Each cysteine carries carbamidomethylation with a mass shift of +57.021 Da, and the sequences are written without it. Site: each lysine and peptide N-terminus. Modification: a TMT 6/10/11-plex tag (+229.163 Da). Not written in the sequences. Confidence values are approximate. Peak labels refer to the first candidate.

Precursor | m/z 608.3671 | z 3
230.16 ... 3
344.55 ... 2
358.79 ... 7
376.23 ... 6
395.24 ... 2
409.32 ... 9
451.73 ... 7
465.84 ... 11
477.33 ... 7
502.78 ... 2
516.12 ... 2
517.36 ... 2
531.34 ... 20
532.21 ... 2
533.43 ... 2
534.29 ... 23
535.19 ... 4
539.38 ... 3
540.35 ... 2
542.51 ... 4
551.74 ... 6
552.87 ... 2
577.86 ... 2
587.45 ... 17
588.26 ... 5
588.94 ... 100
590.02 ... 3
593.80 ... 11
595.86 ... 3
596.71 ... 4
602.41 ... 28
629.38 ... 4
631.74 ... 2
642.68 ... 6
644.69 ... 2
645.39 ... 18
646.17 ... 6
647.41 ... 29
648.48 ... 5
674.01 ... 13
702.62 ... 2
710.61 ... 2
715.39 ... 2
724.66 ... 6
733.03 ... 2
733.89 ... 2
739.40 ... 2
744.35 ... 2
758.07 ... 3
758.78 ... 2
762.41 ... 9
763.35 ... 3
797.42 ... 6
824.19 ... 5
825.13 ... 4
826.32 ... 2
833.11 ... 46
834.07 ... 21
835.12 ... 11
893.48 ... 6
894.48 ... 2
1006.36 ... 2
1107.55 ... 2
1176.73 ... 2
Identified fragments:
  376.23 y1 +K
  477.33 y2 +T
  534.29 y3 +G
  647.41 y4 +L
  762.41 y5 +D
  893.48 y6 +M
  587.45 b1 +K
  358.79 b2 2+ +E
  409.32 b3 2+ +T
  465.84 b4 2+ +L
  531.34 b5 2+ +M
  1176.73 b6 +D
  588.94 b6 2+
  645.39 b7 2+ +L
  674.01 b8 2+ +G
  517.36 y3-NH3
  629.38 y4-H2O
  602.41 p-H2O 3+
  535.19 y3 isotope
  588.26 b1 isotope
  648.48 y4 isotope
  763.35 y5 isotope
  894.48 y6 isotope
Top candidate: KETLMDLGTK, 99%
Molecular formula: C72[13C]12H146N15[15N]3O23S; Calculated mass: 1822.0843 Da; Bonds covered: 9 of 9; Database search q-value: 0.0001; Species: Rattus norvegicus; Cleavage: one end was not made by the enzyme; Residues whose order the peaks leave open: none

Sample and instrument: The biological source of the sample is Rattus norvegicus. Conditions of this sample: strain: Han Wistar (RjHan:WI); time: 12 weeks on diet; diet: CDAA and CSAA animals mixed in one TMT plex. Proteolysis: trypsin. The measurements used Orbitrap Fusion Lumos as the mass spectrometer and CID for fragmentation. Fragment tolerance: 0.5 m/z.